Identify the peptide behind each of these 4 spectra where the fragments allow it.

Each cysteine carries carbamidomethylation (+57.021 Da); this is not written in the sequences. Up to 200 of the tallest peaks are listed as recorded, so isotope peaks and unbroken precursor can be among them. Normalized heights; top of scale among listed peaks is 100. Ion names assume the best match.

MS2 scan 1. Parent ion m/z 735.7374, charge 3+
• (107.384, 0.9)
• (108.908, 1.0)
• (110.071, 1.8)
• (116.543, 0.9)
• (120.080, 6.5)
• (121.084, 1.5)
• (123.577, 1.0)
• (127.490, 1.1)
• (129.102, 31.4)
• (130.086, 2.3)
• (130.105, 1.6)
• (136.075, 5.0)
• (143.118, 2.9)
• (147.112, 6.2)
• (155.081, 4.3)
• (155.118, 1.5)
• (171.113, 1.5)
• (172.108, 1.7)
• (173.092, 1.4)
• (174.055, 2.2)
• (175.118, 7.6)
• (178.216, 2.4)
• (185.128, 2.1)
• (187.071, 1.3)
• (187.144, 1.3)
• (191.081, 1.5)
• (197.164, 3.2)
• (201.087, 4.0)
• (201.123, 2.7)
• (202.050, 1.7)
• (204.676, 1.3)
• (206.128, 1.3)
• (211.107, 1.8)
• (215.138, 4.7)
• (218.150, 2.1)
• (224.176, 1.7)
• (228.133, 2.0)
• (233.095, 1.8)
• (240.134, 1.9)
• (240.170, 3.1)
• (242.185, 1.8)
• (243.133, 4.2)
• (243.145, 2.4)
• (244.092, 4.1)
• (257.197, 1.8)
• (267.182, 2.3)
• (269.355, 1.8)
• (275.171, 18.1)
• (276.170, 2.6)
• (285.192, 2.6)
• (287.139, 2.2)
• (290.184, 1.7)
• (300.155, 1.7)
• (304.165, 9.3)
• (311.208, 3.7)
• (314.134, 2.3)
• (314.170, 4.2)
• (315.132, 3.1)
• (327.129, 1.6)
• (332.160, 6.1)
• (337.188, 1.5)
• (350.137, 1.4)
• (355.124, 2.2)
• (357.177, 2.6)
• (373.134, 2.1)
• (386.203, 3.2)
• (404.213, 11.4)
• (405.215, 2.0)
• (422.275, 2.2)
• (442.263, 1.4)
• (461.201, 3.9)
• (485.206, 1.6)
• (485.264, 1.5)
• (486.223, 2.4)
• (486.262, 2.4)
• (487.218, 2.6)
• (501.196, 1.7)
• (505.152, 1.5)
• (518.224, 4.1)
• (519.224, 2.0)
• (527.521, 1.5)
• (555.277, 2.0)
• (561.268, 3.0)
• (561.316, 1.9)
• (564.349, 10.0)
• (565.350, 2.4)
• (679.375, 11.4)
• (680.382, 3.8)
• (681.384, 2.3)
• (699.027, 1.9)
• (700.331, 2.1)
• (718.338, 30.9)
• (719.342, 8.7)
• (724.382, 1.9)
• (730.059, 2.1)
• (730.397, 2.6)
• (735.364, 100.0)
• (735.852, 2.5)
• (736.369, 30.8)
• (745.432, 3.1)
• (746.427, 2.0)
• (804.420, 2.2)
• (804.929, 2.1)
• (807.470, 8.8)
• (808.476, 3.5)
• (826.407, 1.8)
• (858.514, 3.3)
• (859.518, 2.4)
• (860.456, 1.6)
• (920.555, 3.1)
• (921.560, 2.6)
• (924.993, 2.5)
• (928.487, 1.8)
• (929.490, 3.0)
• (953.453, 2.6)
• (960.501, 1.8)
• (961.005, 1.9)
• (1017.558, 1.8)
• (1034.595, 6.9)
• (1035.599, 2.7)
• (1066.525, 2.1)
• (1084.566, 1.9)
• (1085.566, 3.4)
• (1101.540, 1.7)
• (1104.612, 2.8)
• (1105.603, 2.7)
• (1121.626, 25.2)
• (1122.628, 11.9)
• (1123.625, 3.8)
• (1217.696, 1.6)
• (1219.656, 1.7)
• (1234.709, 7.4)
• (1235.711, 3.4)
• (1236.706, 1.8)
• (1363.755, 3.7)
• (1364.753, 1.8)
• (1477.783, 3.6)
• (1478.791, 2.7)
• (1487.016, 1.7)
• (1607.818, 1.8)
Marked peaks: -
Peptide call: none found

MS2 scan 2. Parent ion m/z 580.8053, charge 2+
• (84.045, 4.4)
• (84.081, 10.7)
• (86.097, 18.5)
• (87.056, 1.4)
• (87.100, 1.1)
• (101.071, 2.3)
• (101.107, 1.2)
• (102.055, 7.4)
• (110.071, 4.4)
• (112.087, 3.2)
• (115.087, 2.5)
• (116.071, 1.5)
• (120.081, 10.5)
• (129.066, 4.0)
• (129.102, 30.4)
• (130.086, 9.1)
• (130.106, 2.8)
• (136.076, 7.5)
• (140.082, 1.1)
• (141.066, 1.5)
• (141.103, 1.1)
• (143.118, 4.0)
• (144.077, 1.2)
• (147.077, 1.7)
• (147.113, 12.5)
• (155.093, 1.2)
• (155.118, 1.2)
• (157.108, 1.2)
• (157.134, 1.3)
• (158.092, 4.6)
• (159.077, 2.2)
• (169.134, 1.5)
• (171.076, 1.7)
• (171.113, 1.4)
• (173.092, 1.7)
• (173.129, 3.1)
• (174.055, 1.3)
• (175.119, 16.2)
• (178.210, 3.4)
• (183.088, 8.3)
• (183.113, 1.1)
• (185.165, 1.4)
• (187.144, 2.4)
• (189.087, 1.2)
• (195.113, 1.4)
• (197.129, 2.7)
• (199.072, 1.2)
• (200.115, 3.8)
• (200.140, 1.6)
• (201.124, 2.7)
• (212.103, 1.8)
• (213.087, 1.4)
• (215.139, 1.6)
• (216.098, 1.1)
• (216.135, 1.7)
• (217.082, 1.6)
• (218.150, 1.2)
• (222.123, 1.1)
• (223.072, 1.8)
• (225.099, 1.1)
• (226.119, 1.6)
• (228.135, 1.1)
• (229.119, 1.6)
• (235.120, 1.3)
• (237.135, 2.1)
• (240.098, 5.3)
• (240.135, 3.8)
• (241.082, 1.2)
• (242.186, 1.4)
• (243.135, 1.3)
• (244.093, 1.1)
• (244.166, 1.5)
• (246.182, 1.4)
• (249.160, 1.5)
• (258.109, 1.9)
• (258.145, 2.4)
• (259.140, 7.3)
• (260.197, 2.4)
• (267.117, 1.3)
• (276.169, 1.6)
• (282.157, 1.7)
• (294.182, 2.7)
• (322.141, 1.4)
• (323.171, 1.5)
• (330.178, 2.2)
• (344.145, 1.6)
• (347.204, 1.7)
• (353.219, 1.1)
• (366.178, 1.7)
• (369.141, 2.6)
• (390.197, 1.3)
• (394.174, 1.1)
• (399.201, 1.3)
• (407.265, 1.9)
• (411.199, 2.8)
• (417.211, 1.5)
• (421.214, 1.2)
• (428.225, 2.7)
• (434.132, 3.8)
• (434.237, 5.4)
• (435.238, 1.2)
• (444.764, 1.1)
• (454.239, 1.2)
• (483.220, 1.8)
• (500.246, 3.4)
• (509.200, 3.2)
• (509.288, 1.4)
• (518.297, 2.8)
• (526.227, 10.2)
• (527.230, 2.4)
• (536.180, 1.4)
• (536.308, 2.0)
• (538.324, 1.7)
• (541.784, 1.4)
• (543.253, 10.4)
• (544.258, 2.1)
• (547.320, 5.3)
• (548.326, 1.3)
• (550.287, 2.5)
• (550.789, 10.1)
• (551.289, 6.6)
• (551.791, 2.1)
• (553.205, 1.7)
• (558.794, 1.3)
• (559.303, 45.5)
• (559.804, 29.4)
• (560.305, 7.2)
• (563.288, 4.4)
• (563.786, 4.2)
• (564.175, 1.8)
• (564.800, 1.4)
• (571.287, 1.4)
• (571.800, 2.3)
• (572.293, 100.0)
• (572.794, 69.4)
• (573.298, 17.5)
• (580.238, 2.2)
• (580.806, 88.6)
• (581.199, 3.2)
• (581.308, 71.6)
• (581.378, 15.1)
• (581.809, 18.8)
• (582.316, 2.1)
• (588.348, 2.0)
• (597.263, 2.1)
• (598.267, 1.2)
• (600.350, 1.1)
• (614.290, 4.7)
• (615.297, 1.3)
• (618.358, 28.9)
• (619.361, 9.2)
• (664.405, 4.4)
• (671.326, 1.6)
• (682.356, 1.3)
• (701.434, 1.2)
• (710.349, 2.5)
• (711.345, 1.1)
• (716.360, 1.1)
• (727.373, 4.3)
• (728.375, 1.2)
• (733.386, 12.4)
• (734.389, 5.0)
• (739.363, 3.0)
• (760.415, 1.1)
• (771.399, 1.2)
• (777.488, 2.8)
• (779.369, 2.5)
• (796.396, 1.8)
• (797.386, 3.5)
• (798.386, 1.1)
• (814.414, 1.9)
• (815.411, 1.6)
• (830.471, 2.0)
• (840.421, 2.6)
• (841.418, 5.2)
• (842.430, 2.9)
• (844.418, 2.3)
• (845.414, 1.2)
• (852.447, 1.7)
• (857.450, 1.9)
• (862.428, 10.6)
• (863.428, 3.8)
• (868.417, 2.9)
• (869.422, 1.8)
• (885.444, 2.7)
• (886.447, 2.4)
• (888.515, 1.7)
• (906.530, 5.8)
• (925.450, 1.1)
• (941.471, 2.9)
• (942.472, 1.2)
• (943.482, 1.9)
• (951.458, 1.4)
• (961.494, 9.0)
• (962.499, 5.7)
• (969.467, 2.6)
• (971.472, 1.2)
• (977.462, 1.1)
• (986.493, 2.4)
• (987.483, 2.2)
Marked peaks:
y1	175.119
y2	276.169
y3	347.204
y4	434.237
y5	547.320
y6	618.358
y7	733.386
y8	862.428
y9	961.494
y1-18	157.108
y1-17	158.092
y2-17	259.140
y3-17	330.178
y4-17	417.211
y6-18	600.350
y7-17	716.360
y8-18	844.418
y9-18	943.482
prec-17^2	571.800
VED internal	344.145
immonium E-18	84.045
immonium L/I	86.097
immonium E	102.055
immonium R-17	112.087
immonium L/I iso1	87.100
y4 iso1	435.238
y5 iso1	548.326
prec-17^2 iso1	572.293
prec-17^2 iso2	572.794
prec-17^2 iso3	573.298
y6 iso1	619.361
y7 iso1	734.389
y8-18 iso1	845.414
y8 iso1	863.428
y9 iso1	962.499
Peptide call: [Acetyl]-RVEDALSATR selected as M+1
Conf.: 90%
Calculated mass: 1158.5993 Da

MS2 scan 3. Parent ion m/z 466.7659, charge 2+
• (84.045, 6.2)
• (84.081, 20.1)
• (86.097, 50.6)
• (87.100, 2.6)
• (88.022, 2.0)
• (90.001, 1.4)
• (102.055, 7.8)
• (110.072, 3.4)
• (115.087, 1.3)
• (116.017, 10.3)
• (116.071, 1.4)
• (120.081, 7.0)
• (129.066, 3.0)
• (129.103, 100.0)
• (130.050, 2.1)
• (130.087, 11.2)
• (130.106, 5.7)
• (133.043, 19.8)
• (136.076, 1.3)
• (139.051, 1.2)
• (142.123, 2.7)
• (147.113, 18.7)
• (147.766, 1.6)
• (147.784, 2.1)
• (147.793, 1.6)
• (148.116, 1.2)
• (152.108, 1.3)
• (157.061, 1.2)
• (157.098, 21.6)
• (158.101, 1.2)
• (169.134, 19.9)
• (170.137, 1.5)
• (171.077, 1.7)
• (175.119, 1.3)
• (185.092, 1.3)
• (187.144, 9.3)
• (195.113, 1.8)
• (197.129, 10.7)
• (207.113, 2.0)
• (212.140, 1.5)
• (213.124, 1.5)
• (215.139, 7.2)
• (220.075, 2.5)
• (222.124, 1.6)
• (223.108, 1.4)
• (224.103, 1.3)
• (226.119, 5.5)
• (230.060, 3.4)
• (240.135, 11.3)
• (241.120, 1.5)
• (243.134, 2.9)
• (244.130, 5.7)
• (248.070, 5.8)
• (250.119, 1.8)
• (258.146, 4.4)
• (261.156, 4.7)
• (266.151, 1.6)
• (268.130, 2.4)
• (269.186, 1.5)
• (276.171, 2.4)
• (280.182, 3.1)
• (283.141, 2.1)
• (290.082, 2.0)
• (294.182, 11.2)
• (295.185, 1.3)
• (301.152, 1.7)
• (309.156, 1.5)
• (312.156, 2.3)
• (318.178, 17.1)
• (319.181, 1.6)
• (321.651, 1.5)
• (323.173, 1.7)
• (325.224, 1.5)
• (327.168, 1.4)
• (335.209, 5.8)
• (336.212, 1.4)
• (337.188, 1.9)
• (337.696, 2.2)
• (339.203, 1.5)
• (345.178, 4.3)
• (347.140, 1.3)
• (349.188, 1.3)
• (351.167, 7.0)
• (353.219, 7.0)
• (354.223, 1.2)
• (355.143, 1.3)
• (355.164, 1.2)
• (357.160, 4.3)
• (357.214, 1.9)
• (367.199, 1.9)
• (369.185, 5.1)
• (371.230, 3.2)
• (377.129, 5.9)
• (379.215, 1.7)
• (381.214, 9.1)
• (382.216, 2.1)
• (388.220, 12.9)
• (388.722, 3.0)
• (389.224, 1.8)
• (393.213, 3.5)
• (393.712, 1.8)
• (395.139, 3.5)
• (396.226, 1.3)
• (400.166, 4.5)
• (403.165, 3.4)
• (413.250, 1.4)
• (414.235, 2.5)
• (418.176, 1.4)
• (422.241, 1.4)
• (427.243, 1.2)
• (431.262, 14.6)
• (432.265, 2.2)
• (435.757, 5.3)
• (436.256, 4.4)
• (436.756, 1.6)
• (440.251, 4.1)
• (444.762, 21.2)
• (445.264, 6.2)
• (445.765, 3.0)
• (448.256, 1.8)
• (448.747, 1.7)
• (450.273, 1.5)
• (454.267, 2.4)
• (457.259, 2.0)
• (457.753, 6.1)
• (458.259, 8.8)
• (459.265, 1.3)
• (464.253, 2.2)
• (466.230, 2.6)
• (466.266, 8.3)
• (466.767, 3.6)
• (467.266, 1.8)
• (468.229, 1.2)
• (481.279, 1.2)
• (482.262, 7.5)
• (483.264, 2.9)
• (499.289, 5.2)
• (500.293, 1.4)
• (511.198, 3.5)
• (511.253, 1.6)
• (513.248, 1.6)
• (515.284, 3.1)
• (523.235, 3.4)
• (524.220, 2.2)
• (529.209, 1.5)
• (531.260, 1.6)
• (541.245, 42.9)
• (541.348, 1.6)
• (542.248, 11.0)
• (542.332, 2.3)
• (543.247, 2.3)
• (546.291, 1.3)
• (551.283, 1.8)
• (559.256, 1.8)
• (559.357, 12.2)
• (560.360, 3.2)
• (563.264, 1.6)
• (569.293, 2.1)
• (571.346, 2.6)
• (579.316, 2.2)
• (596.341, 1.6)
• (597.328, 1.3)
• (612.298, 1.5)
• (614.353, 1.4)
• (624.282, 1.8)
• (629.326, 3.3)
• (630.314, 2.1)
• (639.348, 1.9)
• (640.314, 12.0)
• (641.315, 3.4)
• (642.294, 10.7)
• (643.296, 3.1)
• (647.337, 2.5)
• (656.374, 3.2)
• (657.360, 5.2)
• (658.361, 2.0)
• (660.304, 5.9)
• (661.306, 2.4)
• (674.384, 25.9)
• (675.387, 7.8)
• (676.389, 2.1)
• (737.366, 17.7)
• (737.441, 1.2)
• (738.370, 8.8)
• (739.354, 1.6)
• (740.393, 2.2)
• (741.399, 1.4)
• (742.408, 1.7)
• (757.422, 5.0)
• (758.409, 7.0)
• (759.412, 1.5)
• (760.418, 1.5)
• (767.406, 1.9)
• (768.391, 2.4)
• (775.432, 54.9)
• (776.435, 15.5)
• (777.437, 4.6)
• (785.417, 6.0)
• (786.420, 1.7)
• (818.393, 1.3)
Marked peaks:
y1	147.113
y2	261.156
y3	318.178
y4	431.262
y5	559.357
y5^2	280.182
y6	674.384
y6^2	337.696
b1	130.050
b2	258.146
b5	614.353
b7	785.417
b7^2	393.213
y1-18	129.103
y1-17	130.087
y2-17	244.130
y3-17	301.152
y4-18	413.250
y4-17	414.235
y5-17	542.332
y6-17	657.360
b2-18	240.135
b2-17	241.120
b3-18	355.164
b5-18	596.341
b5-17	597.328
b7-18	767.406
b7-17	768.391
a1	102.055
a3	345.178
a7	757.422
prec-18^2	457.259
prec-17^2	457.753
prec^2	466.266
N[Deamidated]KI internal	357.214
immonium K-17	84.081
immonium L/I	86.097
immonium L/I iso1	87.100
y1-18 iso1	130.106
y3 iso1	319.181
b7^2 iso1	393.712
y4 iso1	432.265
prec-17^2 iso1	458.259
prec^2 iso1	466.767
prec^2 iso2	467.266
y5 iso1	560.360
y6-17 iso1	658.361
y6 iso1	675.387
y6 iso2	676.389
b7 iso1	786.420
Peptide call: [Acetyl]-SKN[Deamidated]KIGNK selected as M+1
Conf.: 99%
Calculated mass: 930.5134 Da

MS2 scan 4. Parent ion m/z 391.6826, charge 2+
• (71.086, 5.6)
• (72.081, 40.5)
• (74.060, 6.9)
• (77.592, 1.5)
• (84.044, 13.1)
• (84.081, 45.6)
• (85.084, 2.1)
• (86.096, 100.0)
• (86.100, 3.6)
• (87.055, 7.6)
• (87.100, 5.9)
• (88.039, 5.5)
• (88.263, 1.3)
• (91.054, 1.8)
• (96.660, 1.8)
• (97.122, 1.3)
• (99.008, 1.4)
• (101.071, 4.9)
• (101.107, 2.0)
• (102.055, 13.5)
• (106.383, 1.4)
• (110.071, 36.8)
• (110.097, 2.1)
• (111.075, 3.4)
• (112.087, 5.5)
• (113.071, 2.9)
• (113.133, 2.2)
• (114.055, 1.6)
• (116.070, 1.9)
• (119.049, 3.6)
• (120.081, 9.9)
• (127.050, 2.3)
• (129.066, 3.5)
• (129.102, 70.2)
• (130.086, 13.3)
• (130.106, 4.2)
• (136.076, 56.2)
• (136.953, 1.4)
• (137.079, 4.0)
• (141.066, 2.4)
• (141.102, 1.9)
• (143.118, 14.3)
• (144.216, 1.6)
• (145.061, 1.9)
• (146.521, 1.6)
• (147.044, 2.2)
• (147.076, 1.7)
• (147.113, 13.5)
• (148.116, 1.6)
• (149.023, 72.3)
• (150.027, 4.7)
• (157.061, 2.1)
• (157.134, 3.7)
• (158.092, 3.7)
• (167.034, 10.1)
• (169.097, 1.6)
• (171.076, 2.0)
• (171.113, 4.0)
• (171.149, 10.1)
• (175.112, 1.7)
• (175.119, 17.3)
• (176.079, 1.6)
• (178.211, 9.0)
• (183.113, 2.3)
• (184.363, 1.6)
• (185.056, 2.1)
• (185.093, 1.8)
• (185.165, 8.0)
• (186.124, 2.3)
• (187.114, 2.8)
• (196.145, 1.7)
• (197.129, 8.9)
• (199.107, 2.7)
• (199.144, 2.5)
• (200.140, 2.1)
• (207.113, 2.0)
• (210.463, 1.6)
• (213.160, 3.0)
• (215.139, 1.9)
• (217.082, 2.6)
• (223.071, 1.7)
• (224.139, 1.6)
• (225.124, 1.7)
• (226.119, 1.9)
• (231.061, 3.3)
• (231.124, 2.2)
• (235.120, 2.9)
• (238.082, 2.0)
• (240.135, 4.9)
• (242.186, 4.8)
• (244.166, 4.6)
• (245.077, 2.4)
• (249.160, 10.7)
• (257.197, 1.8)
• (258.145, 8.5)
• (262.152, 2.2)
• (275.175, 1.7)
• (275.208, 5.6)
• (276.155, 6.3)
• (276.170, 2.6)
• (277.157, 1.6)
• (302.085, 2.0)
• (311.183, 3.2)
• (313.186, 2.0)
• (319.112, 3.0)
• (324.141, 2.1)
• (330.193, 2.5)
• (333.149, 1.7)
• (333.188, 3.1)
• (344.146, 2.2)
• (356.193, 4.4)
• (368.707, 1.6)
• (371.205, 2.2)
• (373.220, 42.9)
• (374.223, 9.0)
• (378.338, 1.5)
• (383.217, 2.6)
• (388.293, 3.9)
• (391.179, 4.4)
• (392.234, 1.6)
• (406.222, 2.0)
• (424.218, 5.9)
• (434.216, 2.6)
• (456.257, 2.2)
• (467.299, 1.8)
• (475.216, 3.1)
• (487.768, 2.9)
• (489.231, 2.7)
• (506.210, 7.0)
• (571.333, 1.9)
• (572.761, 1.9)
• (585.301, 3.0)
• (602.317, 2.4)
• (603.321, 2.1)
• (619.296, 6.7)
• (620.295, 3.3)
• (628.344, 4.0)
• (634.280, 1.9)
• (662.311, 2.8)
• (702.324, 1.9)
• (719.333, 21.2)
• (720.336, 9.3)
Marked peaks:
y2	175.112
y3	276.155
y5	506.210
y6	619.296
y3-18	258.145
a2	249.160
IN[Deamidated]D internal	344.146
immonium V	72.081
immonium T	74.060
immonium L/I	86.096
immonium D	88.039
immonium Y	136.076
immonium L/I iso1	87.100
immonium Y iso1	137.079
y3 iso1	277.157
y6 iso1	620.295
Peptide call: YIN[Deamidated]DTVG
Conf.: 98%
Calculated mass: 781.3494 Da

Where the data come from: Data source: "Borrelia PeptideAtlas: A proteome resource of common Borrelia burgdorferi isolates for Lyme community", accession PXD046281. Organism: Borreliella burgdorferi. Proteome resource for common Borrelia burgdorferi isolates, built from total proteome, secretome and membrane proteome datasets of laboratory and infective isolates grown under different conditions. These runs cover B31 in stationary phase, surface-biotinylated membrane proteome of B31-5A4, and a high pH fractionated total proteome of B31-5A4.